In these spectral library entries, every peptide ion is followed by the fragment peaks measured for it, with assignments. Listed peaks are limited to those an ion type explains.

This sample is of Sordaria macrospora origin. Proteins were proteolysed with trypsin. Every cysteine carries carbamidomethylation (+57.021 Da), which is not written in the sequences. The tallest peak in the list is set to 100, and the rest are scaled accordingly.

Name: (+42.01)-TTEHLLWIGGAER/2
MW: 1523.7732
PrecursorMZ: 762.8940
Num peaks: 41
175.12 10 y1
213.09 1 internal-TE-H2O
223.16 4 internal-HL-CO
227.10 9 b2-H2O
231.10 1 internal-TE
249.10 1 internal-EH-H2O
251.15 8 internal-HL
267.11 3 internal-EH
287.13 1 y2-NH3
356.15 3 b3-H2O
364.23 2 internal-HLL
368.16 2 internal-TEH
374.15 1 b3
380.19 3 internal-EHL
432.22 4 y4
472.22 3 y5-NH3
481.24 1 internal-TEHL
483.22 13 a4
489.24 29 y5
493.20 7 b4-H2O
511.22 59 b4
576.32 10 y10^2+
585.30 1 y6-NH3
596.30 5 a5
602.33 31 y6
606.28 3 b5-H2O
624.30 44 b5
691.36 1 y12^2+
719.37 1 b6-H2O
737.38 25 b6
753.89 5 precursor-H2O^2+
771.38 2 y7-NH3
788.41 71 y7
901.49 100 y8
905.45 1 b7-H2O
923.46 9 b7
1014.57 55 y9
1036.55 5 b8
1151.63 22 y10
1280.66 4 y11
1350.67 1 b12
Estimated probability: 0.99

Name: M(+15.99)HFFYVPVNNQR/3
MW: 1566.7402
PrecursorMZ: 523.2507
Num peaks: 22
120.08 33 F immonium
136.08 21 Y immonium
169.13 19 internal-VP-CO
175.12 7 y1
197.13 6 internal-VP
221.10 6 b2-CH4SO
285.10 16 b2
368.17 3 b3-CH4SO
417.22 3 y3
432.17 15 b3
514.24 5 y4-NH3
531.26 38 y4
551.24 5 a4
579.24 24 b4
613.31 2 y5-NH3
630.33 23 y5
678.30 4 b5-CH4SO
710.35 6 y6-NH3
714.31 11 a5
727.38 100 y6
742.30 23 b5
841.37 7 b6
Estimated probability: 0.90

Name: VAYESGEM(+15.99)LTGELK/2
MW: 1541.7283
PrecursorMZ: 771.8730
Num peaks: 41
129.10 5 y1-H2O
130.09 4 y1-NH3
136.08 100 Y immonium
143.12 23 a2
147.11 11 y1
171.11 30 b2
187.07 1 internal-GE
207.11 11 internal-AY-CO
217.08 2 internal-ES
235.11 13 internal-AY
260.20 14 y2
265.12 26 internal-YE-CO
293.11 30 internal-YE
334.11 2 internal-GEM(+15.99)
334.18 17 b3
362.13 2 internal-YES-H2O
364.15 6 internal-AYE
371.23 2 y3-H2O
380.15 7 internal-YES
389.24 3 y3
435.22 5 a4
446.26 19 y4
463.22 6 b4
540.76 3 y10^2+
547.31 22 y5
660.40 11 y6
686.81 2 y12^2+
743.43 5 y7-CH4SO
807.43 12 y7
872.47 2 y8-CH4SO
936.47 8 y8
975.48 2 y9-H2O
993.49 36 y9
1016.52 43 y10-CH4SO
1062.51 6 y10-H2O
1080.52 97 y10
1145.57 20 y11-CH4SO
1191.54 14 y11-H2O
1209.57 31 y11
1372.63 20 y12
1379.66 3 y13-CH4SO
Estimated probability: 0.99